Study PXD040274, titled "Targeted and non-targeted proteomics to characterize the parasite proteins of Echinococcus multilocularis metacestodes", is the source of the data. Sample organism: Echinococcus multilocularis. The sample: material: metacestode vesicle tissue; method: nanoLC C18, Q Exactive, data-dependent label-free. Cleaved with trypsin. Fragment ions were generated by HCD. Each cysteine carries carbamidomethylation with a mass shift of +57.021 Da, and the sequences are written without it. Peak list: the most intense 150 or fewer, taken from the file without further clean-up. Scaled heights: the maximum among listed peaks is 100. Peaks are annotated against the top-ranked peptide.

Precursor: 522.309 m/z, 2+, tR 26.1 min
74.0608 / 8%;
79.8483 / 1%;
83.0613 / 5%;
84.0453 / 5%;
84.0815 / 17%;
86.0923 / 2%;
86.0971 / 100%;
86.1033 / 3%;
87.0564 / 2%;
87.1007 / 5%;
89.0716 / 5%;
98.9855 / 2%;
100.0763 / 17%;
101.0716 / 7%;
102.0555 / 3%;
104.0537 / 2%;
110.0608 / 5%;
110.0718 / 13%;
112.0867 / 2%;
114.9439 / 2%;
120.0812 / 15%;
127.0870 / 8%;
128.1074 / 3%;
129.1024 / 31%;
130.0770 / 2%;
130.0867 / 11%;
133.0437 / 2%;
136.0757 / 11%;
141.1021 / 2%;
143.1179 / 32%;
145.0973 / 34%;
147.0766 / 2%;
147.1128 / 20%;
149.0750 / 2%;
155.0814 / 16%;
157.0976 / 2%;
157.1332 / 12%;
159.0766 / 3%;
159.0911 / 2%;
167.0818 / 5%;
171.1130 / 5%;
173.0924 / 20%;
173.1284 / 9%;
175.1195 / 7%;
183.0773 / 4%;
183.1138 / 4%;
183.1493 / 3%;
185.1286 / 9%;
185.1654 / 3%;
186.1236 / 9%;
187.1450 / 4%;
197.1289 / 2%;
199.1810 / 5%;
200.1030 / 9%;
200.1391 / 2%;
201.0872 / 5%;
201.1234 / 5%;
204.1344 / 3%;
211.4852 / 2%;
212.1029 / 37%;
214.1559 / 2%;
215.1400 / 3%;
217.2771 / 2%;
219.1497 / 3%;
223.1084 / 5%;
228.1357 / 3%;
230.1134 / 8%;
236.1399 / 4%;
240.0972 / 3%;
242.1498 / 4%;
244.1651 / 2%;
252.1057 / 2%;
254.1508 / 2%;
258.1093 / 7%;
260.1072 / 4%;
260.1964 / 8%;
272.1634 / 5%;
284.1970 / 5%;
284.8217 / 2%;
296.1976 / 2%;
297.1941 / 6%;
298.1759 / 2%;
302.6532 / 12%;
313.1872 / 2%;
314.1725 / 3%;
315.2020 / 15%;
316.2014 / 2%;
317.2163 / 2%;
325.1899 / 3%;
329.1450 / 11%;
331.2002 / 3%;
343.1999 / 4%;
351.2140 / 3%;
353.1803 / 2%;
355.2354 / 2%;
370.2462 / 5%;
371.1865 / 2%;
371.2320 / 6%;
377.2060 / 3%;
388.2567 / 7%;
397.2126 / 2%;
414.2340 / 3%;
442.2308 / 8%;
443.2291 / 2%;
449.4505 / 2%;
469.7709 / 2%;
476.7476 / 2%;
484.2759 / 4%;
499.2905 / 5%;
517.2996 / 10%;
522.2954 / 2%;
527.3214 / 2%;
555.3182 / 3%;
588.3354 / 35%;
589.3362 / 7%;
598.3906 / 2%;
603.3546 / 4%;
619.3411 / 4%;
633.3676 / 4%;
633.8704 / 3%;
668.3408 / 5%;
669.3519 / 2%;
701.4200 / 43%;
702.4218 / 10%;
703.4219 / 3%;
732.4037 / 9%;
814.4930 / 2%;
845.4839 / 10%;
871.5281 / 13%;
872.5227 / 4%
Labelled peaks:
| m/z | ion |
|---|---|
| 74.0608 | imm. T |
| 84.0453 | imm. E-H2O |
| 84.0815 | imm. K-NH3 |
| 86.0971 | imm. L/I |
| 87.1007 | imm. L/I isotope |
| 101.0716 | imm. Q |
| 102.0555 | imm. E |
| 129.1024 | y1-H2O+ |
| 130.0867 | y1-NH3+ |
| 143.1179 | int. GI-CO |
| 145.0973 | a2+ |
| 147.1128 | y1+ |
| 155.0814 | b2-H2O+ |
| 157.1332 | int. LA-CO |
| 159.0766 | int. TG |
| 171.1130 | int. GI |
| 173.0924 | b2+ |
| 183.0773 | int. AE-H2O |
| 185.1286 | int. LA |
| 201.0872 | int. AE |
| 212.1029 | b3-H2O+ |
| 214.1559 | int. QL-CO |
| 230.1134 | b3+ |
| 240.0972 | int. EQ-H2O |
| 242.1498 | int. QL |
| 254.1508 | int. TGI-H2O |
| 258.1093 | int. EQ |
| 260.1964 | y2+ |
| 272.1634 | int. TGI |
| 284.1970 | int. GIL |
| 314.1725 | int. LAE |
| 315.2020 | a4+ |
| 325.1899 | b4-H2O+ |
| 329.1450 | int. AEQ |
| 343.1999 | b4+ |
| 351.2140 | y6++ |
| 355.2354 | int. GILA |
| 370.2462 | y3-H2O+ |
| 371.2320 | y3-NH3+ |
| 388.2567 | y3+ |
| 442.2308 | int. LAEQ |
| 499.2905 | y4-H2O+ |
| 517.2996 | y4+ |
| 527.3214 | b6+ |
| 588.3354 | y5+ |
| 589.3362 | y5+ isotope |
| 701.4200 | y6+ |
| 702.4218 | y6+ isotope |
| 703.4219 | y6+ 2nd isotope |
| 871.5281 | y8+ |
Sequence: ATGILAEQLK 99%
PTMs: none | Formula: C46H82N12O15 | Explained intensity: 66% | Bonds covered: 8 of 9 | Protein match: carbonyl reductase (NADPH) (EmuJ_000113500, A0A087VYH2) | Position in protein: 204-213 | Protein's organism: Echinococcus multilocularis